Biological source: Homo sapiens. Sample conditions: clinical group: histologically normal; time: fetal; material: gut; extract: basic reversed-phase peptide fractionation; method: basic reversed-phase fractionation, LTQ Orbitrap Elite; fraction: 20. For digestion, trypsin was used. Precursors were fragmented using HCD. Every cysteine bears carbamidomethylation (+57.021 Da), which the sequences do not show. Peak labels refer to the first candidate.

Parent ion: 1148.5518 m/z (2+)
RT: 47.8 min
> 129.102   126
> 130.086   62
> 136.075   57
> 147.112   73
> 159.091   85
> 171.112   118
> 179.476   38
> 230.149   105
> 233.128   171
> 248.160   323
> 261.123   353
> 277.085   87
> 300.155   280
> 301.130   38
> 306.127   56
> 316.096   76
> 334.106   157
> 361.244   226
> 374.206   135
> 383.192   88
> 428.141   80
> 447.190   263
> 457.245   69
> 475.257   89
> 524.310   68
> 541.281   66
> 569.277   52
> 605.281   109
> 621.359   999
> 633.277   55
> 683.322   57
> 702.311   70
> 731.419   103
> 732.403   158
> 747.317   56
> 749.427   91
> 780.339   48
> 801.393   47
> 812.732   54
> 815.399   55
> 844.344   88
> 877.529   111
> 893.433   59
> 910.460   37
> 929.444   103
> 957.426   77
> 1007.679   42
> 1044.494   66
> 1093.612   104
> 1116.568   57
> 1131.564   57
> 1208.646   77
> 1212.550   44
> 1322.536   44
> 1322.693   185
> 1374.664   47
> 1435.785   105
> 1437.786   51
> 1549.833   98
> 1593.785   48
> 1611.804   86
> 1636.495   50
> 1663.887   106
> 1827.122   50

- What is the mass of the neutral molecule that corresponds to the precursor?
  By the relation M = (m/z − 1.00728) × 2, M is 2295.089 Da.

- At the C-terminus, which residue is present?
  The residue is lysine (K).

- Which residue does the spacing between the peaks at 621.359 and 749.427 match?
  It works out to 128.068, which fits glutamine (Q) (residue mass 128.059).

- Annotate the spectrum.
  147.11  y(1)
248.16  y(2)
361.24  y(3)
524.31  y(4)
621.36  y(5)
749.43  y(6)
877.53  y(7)
171.11  b(2)
300.16  b(3)
447.19  b(4)
633.28  b(5)
747.32  b(6)
129.10  y(1)-H2O
130.09  y(1)-NH3
230.15  y(2)-H2O
731.42  y(6)-H2O
732.40  y(6)-NH3
383.19  b(4)-CH4SO
844.34  b(7)-NH3
957.43  b(8)-NH3
233.13  PY-CO internal
261.12  PY internal
277.09  EM(+15.99) internal
301.13  WN internal
316.10  GEM(+15.99)-H2O internal
334.11  GEM(+15.99) internal
374.21  PYI internal
475.26  PYIT internal
136.08  immonium Y
159.09  immonium W

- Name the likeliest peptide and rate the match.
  {"LGEM(+15.99)WNNLNDSEKQPYITK": 0.99}

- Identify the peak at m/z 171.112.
  m/z 171.112 is identified as b(2), representing the first 2 residues (LG), charge 1+.

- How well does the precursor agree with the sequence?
  Theory gives m/z 1148.5494; the error is then +2.1 ppm.

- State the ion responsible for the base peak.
  m/z 621.359 corresponds to y(5), i.e. the last 5 residues (PYITK), charge 1+.

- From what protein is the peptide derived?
  High mobility group protein B3 (HMGB3, O15347), residues 127 to 145.